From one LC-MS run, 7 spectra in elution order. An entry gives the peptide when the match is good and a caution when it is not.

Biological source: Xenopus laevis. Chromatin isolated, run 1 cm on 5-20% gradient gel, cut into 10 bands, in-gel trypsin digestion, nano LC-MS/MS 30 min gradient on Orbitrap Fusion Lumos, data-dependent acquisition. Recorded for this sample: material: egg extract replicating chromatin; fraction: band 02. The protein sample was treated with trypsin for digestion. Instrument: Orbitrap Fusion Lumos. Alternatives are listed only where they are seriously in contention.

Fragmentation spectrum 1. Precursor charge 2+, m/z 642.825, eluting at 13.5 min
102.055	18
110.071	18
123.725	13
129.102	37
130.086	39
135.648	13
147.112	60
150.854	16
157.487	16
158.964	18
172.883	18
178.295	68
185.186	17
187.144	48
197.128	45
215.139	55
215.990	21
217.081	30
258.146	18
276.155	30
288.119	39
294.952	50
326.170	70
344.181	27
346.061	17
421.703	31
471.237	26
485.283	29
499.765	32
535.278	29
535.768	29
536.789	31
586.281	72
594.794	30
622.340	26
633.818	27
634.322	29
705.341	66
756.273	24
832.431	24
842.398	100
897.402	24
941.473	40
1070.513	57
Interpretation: ITEVHSDNLEK
Probability: 0.99
Close rivals: none close
PTMs: none | Explained intensity: 60% | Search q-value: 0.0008
Ion assignments:
842.40: y7
586.28: y10^2
326.17: b3-H2O
705.34: y6
147.11: y1
1070.51: y9
215.14: b2
187.14: a2
197.13: b2-H2O
941.47: y8
130.09: y1-NH3
129.10: y1-H2O
421.70: y7^2
276.16: y2
634.32: precursor-H2O^2 13C
344.18: b3
633.82: precursor-H2O^2
471.24: y8^2
102.06: E immonium
258.15: y2-H2O
110.07: H immonium

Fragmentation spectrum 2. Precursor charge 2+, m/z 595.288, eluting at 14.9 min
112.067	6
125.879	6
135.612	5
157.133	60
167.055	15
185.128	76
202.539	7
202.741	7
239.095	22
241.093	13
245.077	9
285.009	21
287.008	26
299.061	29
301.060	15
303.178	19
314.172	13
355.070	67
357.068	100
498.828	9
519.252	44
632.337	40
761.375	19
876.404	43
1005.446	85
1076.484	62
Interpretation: IAEDELSEQR
Probability: 0.99
Close rivals: none close
PTMs: none | Explained intensity: 58% | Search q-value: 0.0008
Ion assignments:
1005.45: y8
185.13: b2
1076.48: y9
157.13: a2
519.25: y4
876.40: y7
632.34: y5
761.38: y6
303.18: y2
314.17: b3
245.08: internal ED

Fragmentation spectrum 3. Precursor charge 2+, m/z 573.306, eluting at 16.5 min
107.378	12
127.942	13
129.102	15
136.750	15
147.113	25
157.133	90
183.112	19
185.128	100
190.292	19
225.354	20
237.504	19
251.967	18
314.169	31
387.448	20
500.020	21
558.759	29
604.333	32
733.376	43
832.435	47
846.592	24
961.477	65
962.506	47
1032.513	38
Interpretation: LAEVESQLEK
Probability: 0.99
Close rivals: none close
PTMs: none | Explained intensity: 64% | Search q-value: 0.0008
Ion assignments:
185.13: b2
157.13: a2
961.48: y8
832.44: y7
733.38: y6
1032.51: y9
604.33: y5
314.17: b3
147.11: y1
129.10: y1-H2O

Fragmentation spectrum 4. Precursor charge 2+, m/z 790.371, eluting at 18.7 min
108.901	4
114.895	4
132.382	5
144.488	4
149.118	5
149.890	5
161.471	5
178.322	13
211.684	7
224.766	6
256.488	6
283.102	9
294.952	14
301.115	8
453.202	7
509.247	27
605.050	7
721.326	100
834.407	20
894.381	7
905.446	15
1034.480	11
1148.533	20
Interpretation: SGSSLNEAIPDGYNR
Probability: 0.90
Close rivals: none close
PTMs: none | Explained intensity: 65% | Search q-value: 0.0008
Ion assignments:
721.33: y6
509.25: y4
1148.53: y10
834.41: y7
905.45: y8
1034.48: y9
301.12: b4-H2O

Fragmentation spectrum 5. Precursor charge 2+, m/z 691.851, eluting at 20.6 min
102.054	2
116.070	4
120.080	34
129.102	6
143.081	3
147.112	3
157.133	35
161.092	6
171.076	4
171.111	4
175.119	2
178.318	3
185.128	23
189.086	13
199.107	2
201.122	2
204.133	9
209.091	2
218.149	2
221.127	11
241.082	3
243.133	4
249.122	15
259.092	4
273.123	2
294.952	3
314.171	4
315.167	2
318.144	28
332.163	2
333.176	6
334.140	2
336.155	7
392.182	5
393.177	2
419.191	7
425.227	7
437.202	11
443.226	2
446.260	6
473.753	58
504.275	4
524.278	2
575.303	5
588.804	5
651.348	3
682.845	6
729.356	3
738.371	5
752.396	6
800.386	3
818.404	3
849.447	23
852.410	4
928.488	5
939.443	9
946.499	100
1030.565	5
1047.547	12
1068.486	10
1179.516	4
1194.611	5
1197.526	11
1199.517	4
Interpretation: STFTPPTFGTQAK
Probability: 0.99
Close rivals: none close
PTMs: none | Explained intensity: 67% | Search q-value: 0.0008
Ion assignments:
946.50: y9
473.75: y9^2
120.08: F immonium
318.14: b3-H2O
849.45: y8
249.12: internal TF
189.09: b2
1047.55: y10
437.20: b4
221.13: internal TF-CO
419.19: b4-H2O
425.23: y8^2
336.16: b3
682.85: precursor-H2O^2
752.40: y7
161.09: a2
129.10: y1-H2O
928.49: y9-H2O
588.80: y11-H2O^2
1194.61: y11
171.08: b2-H2O
171.11: internal TP-CO
504.28: y5
147.11: y1
651.35: y6
218.15: y2
524.28: y10^2
199.11: internal TP
443.23: internal FTPP
201.12: y2-NH3
Probably co-isolated: ALEESNYELEGK, 2+, precursor 691.33. Ions: b2 185.13, y2 204.13, b3 314.17, y3 333.18, y4 446.26, y5 575.30, y6 738.37, y7 852.41, y8 939.44, y9 1068.49, y10 1197.53

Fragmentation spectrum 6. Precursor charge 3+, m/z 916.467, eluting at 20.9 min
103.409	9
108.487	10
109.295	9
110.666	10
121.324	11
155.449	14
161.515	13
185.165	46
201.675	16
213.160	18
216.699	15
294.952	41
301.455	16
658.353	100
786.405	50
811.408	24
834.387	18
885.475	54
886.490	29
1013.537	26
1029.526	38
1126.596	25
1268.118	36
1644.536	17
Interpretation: VITSDDLREPPPGEDLQVQPSTPTR
Probability: 0.90
Close rivals: none close
PTMs: none | Explained intensity: 61% | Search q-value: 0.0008
Ion assignments:
658.35: y6
885.48: y8
786.41: y7
185.17: a2
1029.53: b9
1268.12: y23^2
1013.54: y9
811.41: y15^2
213.16: b2

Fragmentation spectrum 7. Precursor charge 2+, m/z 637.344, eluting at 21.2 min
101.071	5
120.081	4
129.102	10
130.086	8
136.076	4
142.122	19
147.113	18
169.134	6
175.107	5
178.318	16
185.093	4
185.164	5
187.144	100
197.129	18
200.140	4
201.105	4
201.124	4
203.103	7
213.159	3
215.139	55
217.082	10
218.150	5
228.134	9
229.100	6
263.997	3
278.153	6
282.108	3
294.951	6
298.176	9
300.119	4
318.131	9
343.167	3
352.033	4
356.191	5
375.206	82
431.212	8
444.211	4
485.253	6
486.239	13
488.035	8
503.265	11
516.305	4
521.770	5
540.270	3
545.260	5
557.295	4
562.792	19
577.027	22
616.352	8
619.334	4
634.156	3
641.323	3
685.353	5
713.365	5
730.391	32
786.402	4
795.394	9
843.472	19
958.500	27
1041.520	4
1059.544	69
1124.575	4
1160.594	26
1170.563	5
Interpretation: ITTDINLQPMK
Probability: 0.50
Close rivals: LTTDLNLQPMK (confidence 0.50)
Leucine and isoleucine cannot be told apart here.
Ion assignments for the leading candidate:
187.14: a2
375.21: y3
1059.54: y9
215.14: b2
730.39: y6
958.50: y8
1160.59: y10
843.47: y7
147.11: y1
197.13: b2-H2O
486.24: y4-NH3
503.27: y4
217.08: internal TD
129.10: y1-H2O
298.18: b3-H2O
318.13: internal TTD
228.13: internal IN
130.09: y1-NH3
616.35: y5
431.21: b4
203.10: internal TT
229.10: internal PM
485.25: y4-H2O
278.15: y2
175.11: internal TT-CO
101.07: Q immonium
521.77: y9-NH3^2
713.37: y6-NH3
356.19: internal NLQ
201.11: internal PM-CO
444.21: internal TDIN
300.12: internal TTD-H2O
200.14: internal IN-CO
185.09: internal TT-H2O